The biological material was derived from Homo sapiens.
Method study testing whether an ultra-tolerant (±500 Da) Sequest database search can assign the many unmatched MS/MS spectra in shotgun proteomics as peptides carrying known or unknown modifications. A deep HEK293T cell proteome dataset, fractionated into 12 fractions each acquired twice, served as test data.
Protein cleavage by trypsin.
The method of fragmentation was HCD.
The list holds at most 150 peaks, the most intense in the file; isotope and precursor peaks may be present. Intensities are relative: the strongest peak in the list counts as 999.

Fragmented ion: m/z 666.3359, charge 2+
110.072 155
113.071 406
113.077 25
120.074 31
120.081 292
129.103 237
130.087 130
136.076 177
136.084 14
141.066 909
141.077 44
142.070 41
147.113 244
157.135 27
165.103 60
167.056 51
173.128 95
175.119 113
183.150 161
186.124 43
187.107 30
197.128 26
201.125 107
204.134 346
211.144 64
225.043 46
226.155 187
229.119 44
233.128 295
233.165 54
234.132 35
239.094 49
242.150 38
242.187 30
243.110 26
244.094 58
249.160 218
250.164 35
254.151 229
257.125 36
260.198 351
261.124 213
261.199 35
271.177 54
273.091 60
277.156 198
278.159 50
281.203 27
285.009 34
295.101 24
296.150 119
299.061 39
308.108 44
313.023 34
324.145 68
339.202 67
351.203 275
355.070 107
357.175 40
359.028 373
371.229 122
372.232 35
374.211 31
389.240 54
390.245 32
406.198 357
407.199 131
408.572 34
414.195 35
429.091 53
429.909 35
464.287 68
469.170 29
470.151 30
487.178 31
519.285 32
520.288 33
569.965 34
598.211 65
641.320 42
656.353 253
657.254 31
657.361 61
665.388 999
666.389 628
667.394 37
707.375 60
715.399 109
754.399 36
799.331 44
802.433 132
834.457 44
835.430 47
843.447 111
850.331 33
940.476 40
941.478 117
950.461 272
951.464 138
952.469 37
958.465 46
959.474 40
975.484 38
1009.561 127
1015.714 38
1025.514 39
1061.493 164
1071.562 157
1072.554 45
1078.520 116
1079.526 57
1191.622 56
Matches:
#1 [+43.0058]-PLQDQNELFGK | 99%
PTMs: carbamylation on the N-terminus | Formula: C58H90N16O20 | Monoisotopic mass: 1330.6517 Da | Precursor mass error: +4.1 ppm | Explained intensity: 34% | Bond coverage: 9 of 10 | Protein's organism: Homo sapiens | Order not fixed by the main ion series: N6-E7
Fragment annotation: 147.113 y1 | 204.134 y2 | 351.203 y3 | 464.287 y4 | 707.375 y6 | 835.430 y7 | 950.461 y8 | 1078.520 y9 | 141.066 b1 | 254.151 b2 | 129.103 y1-H2O | 130.087 y1-NH3 | 186.124 y2-H2O | 187.107 y2-NH3 | 1061.493 y9-NH3 | 113.071 a1 | 226.155 a2 | 487.178 DQNE internal | 120.081 imm F | 142.070 b1 13C | 951.464 y8 13C | 952.469 y8 13C2 | 1079.526 y9 13C